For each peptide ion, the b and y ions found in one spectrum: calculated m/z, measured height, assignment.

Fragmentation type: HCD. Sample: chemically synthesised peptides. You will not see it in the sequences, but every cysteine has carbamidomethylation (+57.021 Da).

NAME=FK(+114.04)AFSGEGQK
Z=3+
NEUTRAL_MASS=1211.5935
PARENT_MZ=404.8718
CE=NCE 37
147.113: 97 y(1),
275.171: 13 y(2),
332.193: 100 y(3),
390.214: 17 b(2),
461.251: 61 b(3),
518.257: 61 y(5),
605.289: 51 y(6),
608.319: 13 b(4),
752.357: 7 y(7)
//

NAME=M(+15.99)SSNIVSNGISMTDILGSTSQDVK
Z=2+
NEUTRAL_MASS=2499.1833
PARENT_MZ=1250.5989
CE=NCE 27
147.113: 4 y(1),
235.075: 18 b(2),
246.181: 21 y(2),
361.208: 20 y(3),
436.150: 34 b(4),
489.267: 10 y(4),
549.234: 100 b(5),
576.299: 30 y(5),
648.302: 54 b(6),
677.346: 29 y(6),
735.334: 11 b(7),
764.378: 27 y(7),
821.400: 99 y(8),
849.377: 9 b(8),
906.399: 11 b(9),
934.484: 52 y(9),
1019.483: 24 b(10),
1047.568: 20 y(10),
1162.595: 27 y(11),
1237.555: 10 b(12),
1263.643: 26 y(12),
1394.683: 16 y(13),
1481.715: 67 y(14),
1651.821: 29 y(16),
1765.864: 7 y(17),
1852.896: 28 y(18),
1951.964: 15 y(19)
//

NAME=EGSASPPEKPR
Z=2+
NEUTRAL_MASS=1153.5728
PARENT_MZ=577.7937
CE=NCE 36
175.119: 16 y(1),
187.071: 5 b(2),
272.172: 19 y(2),
274.103: 24 b(3),
313.685: 13 y(5)++,
345.140: 21 b(4),
362.211: 72 y(6)++,
400.267: 14 y(3),
405.727: 15 y(7)++,
432.173: 5 b(5),
513.272: 6 y(10)++,
626.362: 47 y(5),
723.415: 100 y(6),
810.447: 49 y(7),
881.484: 21 y(8),
968.516: 5 y(9)
//

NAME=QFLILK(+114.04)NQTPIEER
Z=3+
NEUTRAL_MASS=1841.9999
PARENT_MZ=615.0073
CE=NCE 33
175.119: 9 y(1),
276.134: 8 b(2),
304.162: 9 y(2),
322.174: 11 y(5)++,
389.218: 9 b(3),
433.204: 10 y(3),
502.302: 3 b(4),
546.288: 8 y(4),
614.818: 6 y(9)++,
643.341: 100 y(5),
671.360: 4 y(10)++,
727.902: 2 y(11)++,
744.389: 24 y(6),
872.447: 9 y(7),
986.490: 17 y(8),
1228.628: 3 y(9),
1341.712: 2 y(10)
//